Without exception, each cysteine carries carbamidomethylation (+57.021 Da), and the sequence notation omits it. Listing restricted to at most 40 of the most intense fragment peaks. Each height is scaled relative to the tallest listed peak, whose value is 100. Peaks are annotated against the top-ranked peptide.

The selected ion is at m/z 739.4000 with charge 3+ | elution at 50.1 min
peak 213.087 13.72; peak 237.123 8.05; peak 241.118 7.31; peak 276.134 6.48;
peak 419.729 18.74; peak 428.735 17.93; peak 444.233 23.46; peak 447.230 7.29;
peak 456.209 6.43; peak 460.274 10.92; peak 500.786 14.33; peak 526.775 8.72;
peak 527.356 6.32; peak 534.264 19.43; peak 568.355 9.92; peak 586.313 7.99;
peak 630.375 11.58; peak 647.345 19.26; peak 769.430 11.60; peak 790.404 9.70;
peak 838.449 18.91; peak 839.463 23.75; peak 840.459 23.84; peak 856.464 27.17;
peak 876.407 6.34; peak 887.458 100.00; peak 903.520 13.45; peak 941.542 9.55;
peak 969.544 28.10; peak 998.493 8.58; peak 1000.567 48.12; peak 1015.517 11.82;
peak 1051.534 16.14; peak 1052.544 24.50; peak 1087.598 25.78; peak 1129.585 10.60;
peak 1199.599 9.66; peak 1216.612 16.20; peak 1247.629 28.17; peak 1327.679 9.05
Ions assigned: 460.274 y4; 630.375 y6 +AV; 903.520 y9 +SSV; 1000.567 y10 +P; 500.786 y10^2; 1087.598 y11 +S; 1247.629 y12 +C; 568.355 b6; 769.430 b8 +SN; 856.464 b9 +S; 428.735 b9^2; 969.544 b10 +L; 1129.585 b11 +C; 1216.612 b12 +S; 838.449 b9-H2O; 419.729 b9-H2O^2
Suggested sequence: RVGLAASNSLCSPSSVAVIEAK
How sure: probable
Molecular formula: C93H162N28O32S
Monoisotopic mass: 2215.1631 Da
Precursor mass error: +6.8 ppm
Intensity explained: 45%
Cleavages seen: 9 of 21
Neutral mass: 2215.178 Da
Stretches of unproven order: R1-A6, S7-N8, S14-V16, A17-V18, I19-K22

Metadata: The sample analysed here came from Homo sapiens. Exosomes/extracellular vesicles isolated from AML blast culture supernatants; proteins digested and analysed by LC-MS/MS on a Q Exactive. Sample conditions: material: exosomes (extracellular vesicles) from AML blasts; clinical group: acute myeloid leukemia; method: LC-MS/MS, Q Exactive. The protease used was trypsin. Fragmented by HCD.